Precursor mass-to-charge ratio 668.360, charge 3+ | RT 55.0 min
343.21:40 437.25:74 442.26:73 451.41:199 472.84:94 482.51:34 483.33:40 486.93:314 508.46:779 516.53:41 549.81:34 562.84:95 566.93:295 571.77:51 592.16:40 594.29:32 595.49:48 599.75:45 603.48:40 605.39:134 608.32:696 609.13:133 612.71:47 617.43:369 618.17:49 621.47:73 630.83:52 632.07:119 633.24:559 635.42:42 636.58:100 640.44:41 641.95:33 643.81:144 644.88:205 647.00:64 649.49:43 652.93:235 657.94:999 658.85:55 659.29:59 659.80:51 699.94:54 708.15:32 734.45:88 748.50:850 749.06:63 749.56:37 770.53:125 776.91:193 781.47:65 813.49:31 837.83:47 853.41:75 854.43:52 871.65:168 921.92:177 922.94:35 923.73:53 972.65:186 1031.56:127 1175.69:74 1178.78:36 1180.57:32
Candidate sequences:
  [+304.2071]-HYPNGVC[+57.0215]TVYGK[+304.2071] (99%)
Matched intensity: 61%
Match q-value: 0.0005
Protein match: F-actin-capping protein subunit alpha-2 (Capza2, P47754)
Taxon: Mus musculus
Precursor neutral mass: 2002.058 Da
Order taken from the database: P3-V6, V9-Y10
Ion assignments: b1 (442.26); y1 (451.41); b6^2 (486.93); y2 (508.46); y6^2 (516.53); b7^2 (566.93); b2 (605.39); b8-H2O^2 (608.32); b8^2 (617.43); b9-H2O^2 (657.94); y10^2 (699.94); b10^2 (748.50); y4 (770.53); b11^2 (776.91); y11^2 (781.47); y5 (871.65); b6 (972.65); y6 (1031.56)

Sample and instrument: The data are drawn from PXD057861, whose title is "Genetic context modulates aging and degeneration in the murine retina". Sample organism: Mus musculus. The sample was digested using trypsin. The instrument in this experiment was Orbitrap Eclipse; ions were fragmented by CID. Fragment m/z values are accurate only to about 0.5.